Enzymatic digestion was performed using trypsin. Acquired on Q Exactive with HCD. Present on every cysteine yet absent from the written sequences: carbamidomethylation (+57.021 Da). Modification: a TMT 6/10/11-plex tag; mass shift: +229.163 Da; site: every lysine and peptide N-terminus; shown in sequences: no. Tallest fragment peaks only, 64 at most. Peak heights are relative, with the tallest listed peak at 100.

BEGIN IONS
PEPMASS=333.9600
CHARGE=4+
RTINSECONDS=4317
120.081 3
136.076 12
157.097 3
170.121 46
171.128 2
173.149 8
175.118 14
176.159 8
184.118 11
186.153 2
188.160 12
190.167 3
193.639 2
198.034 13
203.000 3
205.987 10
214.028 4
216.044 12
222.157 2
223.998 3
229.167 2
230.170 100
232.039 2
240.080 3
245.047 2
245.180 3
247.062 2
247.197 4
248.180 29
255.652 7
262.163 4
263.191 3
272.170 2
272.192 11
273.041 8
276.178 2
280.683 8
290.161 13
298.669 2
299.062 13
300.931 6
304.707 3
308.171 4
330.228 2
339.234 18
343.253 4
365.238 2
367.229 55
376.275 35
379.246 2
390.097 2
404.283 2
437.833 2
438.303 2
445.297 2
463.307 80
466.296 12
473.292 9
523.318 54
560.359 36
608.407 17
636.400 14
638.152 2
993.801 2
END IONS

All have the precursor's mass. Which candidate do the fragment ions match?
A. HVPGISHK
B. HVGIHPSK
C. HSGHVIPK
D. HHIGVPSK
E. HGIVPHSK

B, i.e. HVGIHPSK. Matched b and y fragment ions: 4 for A, 10 for B, 3 for C, 6 for D and 5 for E.

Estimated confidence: 99%
Ion assignments:
157.097	int. VG
184.118	b(1)^2+
230.170	whole tag
262.163	b(3)^2+
272.170	y(3)-NH3^2+
280.683	y(3)^2+
308.171	int. GIH
339.234	a(1)
367.229	b(1)
376.275	y(1)
438.303	a(2)
445.297	y(2)-H2O
463.307	y(2)
466.296	b(2)
523.318	b(3)
560.359	y(3)
608.407	a(4)
636.400	b(4)